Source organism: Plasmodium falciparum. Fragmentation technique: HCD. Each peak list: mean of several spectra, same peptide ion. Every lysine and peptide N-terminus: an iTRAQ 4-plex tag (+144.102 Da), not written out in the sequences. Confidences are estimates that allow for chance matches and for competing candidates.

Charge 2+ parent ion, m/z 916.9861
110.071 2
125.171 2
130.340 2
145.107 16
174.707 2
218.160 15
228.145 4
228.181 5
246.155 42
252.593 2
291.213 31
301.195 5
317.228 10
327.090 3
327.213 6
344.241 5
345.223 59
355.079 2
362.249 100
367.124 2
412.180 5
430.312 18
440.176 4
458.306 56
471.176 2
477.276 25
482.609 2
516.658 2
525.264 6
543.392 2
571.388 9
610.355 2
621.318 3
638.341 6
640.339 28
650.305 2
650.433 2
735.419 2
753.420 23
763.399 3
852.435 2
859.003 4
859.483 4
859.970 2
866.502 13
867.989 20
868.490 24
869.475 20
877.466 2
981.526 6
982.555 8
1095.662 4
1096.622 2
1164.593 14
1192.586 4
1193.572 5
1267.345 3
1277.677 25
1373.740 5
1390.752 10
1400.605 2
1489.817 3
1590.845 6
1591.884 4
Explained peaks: 291.213 y1 +K | 362.249 y2 +A | 477.276 y3 +D | 640.339 y4 +Y | 753.420 y5 +L | 866.502 y6 +I | 981.526 y7 +D | 246.155 b1 +T | 345.223 b2 +V | 458.306 b3 +L | 571.388 b4 +L | 852.435 b6 +S(+79.97)N | 344.241 y2-H2O | 1164.593 y9-H3PO4 | 1277.677 y10-H3PO4 | 1390.752 y11-H3PO4 | 1489.817 y12-H3PO4 | 327.213 b2-H2O | 869.475 b7-H3PO4 | 982.555 b8-H3PO4 | 1373.740 b11-H3PO4 | 218.160 a1 | 317.228 a2 | 430.312 a3 | 543.392 a4 | 867.989 p-H3PO4^2+ | 145.107 intact tag | 868.490 p-H3PO4^2+ M+1
Plausible peptides:
  TVLLS(+79.97)NDILYDAK (very high)
PTMs: phosphorylation on S5 | Chemical formula: C74[13C]6H134N17[15N]2O27P | Calculated monoisotopic mass: 1831.9576 Da | Matched intensity: 84% | Order not shown by the fragments: S5-N6